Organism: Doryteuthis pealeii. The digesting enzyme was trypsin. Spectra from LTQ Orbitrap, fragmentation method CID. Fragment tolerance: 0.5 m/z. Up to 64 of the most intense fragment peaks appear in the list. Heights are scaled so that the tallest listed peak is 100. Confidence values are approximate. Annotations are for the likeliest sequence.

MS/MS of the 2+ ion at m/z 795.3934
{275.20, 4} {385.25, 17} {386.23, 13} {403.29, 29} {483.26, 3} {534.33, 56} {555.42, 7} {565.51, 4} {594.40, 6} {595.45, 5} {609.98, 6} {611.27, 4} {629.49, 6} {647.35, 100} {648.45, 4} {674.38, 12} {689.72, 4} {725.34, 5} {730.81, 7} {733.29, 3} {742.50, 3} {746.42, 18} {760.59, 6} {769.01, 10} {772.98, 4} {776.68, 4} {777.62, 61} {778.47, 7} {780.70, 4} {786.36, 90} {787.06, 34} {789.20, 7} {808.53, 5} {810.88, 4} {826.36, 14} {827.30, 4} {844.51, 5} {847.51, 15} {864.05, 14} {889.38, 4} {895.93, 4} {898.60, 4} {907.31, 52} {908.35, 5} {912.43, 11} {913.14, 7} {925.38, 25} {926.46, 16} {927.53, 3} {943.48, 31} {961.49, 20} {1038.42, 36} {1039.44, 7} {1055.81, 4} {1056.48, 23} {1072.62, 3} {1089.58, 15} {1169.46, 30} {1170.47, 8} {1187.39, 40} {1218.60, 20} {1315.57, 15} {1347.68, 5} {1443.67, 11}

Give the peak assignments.
  275.20 y(2)
  403.29 y(3)
  534.33 y(4)
  647.35 y(5)
  746.42 y(6)
  847.51 y(7)
  961.49 y(8)
  1089.58 y(9)
  1218.60 y(10)
  609.98 y(10)++
  1347.68 y(11)
  674.38 y(11)++
  730.81 y(12)++
  844.51 b(7)
  943.48 b(8)
  1056.48 b(9)
  1187.39 b(10)
  1315.57 b(11)
  1443.67 b(12)
  385.25 y(3)-H2O
  1072.62 y(9)-NH3
  483.26 b(4)-H2O
  611.27 b(5)-H2O
  725.34 b(6)-H2O
  826.36 b(7)-H2O
  925.38 b(8)-H2O
  1038.42 b(9)-H2O
  1169.46 b(10)-H2O
  786.36 precursor-H2O++
  648.45 y(5) M+1
  1170.47 b(10)-H2O M+1

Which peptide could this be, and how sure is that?
ELEEQNTVLMQQK - 99%

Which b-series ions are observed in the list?
b7, b8, b9, b10, b11 and b12.

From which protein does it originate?
Myosin heavy chain isoform C (MYH, G4V4Y8), residues 872 to 884 (shared; other genes: 1).